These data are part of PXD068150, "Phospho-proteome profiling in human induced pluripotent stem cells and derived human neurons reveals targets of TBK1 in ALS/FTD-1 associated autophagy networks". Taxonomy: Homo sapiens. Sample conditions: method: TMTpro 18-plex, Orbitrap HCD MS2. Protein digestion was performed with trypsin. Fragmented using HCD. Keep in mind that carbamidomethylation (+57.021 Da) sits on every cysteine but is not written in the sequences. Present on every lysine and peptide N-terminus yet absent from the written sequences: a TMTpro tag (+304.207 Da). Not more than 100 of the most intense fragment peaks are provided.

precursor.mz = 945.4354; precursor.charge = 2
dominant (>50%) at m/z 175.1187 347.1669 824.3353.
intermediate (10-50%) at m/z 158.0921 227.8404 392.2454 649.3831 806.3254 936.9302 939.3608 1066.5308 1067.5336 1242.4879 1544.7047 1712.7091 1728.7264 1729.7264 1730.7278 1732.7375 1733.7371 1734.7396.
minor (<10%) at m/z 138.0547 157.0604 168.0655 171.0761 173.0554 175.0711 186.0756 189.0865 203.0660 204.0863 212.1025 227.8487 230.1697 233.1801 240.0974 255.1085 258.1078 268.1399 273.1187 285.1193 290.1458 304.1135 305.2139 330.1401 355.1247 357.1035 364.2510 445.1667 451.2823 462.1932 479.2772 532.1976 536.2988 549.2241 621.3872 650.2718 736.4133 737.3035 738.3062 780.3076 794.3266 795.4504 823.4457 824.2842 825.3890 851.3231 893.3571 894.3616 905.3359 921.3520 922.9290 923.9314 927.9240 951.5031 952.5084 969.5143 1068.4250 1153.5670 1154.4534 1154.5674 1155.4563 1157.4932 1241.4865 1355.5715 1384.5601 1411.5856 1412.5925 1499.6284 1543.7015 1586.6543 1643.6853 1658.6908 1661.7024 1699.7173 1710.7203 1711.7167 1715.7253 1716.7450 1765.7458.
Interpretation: SSGISSQN[Deamidated]SSTSDGDR (prob. 99%)
PTMs: deamidation on N8; Formula: C66[13C]7H121N21[15N]2O35; Precursor mass error: -0.4 ppm; Bonds covered: 15 of 15; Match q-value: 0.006
Peak identities:
ion	m/z
SS-H2O internal	157.0604
y1-NH3	158.0921
ST-H2O internal	171.0761
DG internal	173.0554
SS internal	175.0711
y1	175.1187
ST internal	189.0865
N[Deamidated]S internal	203.0660
y2-NH3	273.1187
y2	290.1458
TSD internal	304.1135
whole tag	305.2139
y3-NH3	330.1401
y3	347.1669
a1	364.2510
b1	392.2454
y4-NH3	445.1667
a2	451.2823
y4	462.1932
b2	479.2772
y5-NH3	532.1976
b3	536.2988
y5	549.2241
a4	621.3872
b4	649.3831
y6	650.2718
b5	736.4133
y7	737.3035
a6	795.4504
y8-H2O	806.3254
b6	823.4457
y8	824.3353
y9-H2O	921.3520
y9	939.3608
b7	951.5031
b8	1066.5308
b8 iso1	1067.5336
b9	1153.5670
y11	1154.4534
b9 iso1	1154.5674
y11 iso1	1155.4563
y12	1241.4865
y14	1411.5856
b13	1543.7015